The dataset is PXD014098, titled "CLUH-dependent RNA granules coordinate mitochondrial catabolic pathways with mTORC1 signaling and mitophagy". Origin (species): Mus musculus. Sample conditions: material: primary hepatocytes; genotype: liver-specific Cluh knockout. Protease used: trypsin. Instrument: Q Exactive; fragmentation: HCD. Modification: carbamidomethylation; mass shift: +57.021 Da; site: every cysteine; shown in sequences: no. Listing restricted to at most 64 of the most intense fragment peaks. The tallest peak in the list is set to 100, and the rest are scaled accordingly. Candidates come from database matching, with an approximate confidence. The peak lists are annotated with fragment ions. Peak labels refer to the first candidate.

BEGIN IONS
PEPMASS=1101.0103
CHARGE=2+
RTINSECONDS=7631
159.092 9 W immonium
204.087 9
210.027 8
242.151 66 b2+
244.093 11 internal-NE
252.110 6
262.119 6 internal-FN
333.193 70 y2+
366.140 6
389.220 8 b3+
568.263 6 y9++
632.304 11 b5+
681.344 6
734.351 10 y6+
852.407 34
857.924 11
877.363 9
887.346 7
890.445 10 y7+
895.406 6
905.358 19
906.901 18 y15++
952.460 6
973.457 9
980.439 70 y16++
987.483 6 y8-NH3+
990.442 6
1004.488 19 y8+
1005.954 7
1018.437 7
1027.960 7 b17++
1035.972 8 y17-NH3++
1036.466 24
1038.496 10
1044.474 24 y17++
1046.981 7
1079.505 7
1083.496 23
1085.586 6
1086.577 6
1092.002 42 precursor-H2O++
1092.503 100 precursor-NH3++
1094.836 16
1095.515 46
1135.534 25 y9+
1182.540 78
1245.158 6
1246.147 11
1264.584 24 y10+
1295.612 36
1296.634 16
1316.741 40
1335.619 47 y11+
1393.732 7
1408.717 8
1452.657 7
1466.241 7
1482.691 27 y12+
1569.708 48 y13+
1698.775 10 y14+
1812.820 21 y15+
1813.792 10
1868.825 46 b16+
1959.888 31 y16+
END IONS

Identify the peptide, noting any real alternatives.
1. IQFNESFAEMNRGTNEWK, 0.99